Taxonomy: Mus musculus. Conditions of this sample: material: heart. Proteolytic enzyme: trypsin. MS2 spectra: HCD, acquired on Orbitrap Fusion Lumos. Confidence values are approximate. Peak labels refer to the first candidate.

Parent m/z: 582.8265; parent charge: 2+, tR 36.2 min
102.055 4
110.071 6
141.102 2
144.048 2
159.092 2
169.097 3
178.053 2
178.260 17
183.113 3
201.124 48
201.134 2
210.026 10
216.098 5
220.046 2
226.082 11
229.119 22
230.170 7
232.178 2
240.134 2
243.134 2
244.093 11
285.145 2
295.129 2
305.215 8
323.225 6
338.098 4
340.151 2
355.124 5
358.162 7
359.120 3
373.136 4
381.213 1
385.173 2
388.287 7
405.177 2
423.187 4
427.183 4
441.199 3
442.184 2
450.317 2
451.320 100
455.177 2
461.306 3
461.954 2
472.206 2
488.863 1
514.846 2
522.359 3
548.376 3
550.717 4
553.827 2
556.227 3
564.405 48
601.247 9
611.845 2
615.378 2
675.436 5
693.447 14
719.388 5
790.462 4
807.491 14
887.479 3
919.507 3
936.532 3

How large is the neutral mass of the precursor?
1163.638 Da, i.e. (m/z − 1.00728) × 2.

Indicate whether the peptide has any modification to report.
Yes, record a TMTpro tag on K7.

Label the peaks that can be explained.
451.320 [y1 +K(tmtpro)], 564.405 [y2 +I], 693.447 [y3 +E], 807.491 [y4 +N], 936.532 [y5 +E], 229.119 [b2 +DL], 358.162 [b3 +E], 472.206 [b4 +N], 601.247 [b5 +E], 675.436 [y3-H2O], 790.462 [y4-NH3], 919.507 [y5-NH3], 340.151 [b3-H2O], 455.177 [b4-NH3], 201.124 [a2], 216.098 [internal-EN-CO], 226.082 [internal-EN-H2O], 243.134 [internal-LE], 244.093 [internal-EN], 355.124 [internal-ENE-H2O], 373.136 [internal-ENE], 102.055 [imm. E], 305.215 [tag ion]

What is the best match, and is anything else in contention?
#1 DLENEIK(tmtpro) | 98%

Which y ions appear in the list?
y1, y2, y3, y4 and y5.

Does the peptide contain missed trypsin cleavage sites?
No.

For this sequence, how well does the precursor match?
The expected m/z is 582.8252, making the error +2.2 ppm.